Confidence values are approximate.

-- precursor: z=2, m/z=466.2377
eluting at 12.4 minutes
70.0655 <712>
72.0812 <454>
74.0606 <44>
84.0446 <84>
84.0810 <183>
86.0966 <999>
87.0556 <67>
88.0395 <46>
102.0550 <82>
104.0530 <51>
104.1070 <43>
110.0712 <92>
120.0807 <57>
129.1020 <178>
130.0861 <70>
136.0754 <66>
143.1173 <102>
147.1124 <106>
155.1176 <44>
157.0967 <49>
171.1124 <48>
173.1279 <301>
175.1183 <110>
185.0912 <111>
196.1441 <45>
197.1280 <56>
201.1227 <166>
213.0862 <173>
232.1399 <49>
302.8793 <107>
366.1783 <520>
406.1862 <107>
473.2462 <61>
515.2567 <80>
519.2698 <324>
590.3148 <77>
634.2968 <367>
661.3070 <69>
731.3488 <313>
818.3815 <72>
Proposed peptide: ISPDLC[Propionamide]GR (confidence 90%)
Modified residues: propionamide on C6
Calculated mass: 930.4593 Da
Bonds covered: 7 of 7
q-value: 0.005
Labelled peaks:
70.0655 → P immonium
86.0966 → L/I immonium
88.0395 → D immonium
157.0967 → int(SP-CO)
173.1279 → a(2)
175.1183 → y(1)
185.0912 → int(SP)
201.1227 → b(2)
213.0862 → int(PD)
232.1399 → y(2)
366.1783 → y(6)++
406.1862 → y(3)
519.2698 → y(4)
634.2968 → y(5)
731.3488 → y(6)
818.3815 → y(7)

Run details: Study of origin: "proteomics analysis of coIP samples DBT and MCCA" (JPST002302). The sample originates from Mus musculus. The sample: genotype: wild type; treatment: IgG control pull-down. The digest was prepared with trypsin. MS instrument: Q Exactive | fragmentation: HCD.